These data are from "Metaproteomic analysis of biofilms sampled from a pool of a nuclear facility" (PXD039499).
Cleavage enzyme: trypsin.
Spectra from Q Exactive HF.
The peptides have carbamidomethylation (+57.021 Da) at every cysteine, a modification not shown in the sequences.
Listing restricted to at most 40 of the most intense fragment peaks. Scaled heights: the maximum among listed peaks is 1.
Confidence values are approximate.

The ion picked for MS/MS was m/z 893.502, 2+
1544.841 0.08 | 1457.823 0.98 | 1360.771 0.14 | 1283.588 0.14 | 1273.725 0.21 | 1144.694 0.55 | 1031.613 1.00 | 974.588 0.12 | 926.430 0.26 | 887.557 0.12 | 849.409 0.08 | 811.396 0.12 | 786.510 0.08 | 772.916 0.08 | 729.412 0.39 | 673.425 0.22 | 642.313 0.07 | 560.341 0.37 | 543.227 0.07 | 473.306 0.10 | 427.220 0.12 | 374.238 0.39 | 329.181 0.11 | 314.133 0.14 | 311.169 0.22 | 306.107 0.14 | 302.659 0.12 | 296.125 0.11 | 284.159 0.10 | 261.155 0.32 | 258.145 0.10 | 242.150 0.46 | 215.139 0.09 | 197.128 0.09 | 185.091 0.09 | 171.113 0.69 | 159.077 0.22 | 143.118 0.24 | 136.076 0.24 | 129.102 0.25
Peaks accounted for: 129.102 = y1-H2O, 143.118 = a2, 159.077 = internal AS, 171.113 = b2, 185.091 = internal SP, 197.128 = internal TL-H2O, 215.139 = internal TL, 242.150 = b3, 258.145 = internal LGS, 261.155 = y2, 296.125 = internal PSE-H2O, 311.169 = b4-H2O, 314.133 = internal PSE, 329.181 = b4, 374.238 = y3, 427.220 = internal PSEL, 473.306 = y4, 560.341 = y5, 642.313 = b7, 673.425 = y6, 729.412 = y14²⁺, 786.510 = y7, 887.557 = y8, 974.588 = y9, 1031.613 = y10, 1144.694 = y11, 1273.725 = y12, 1360.771 = y13, 1457.823 = y14, 1544.841 = y15
Top candidate: VAASPSELGSTLLSVLNK
Probability: 0.99
Modified residues: none
Theoretical neutral mass: 1784.9884 Da
Explained intensity: 86%
Backbone bonds with an ion: 15 of 17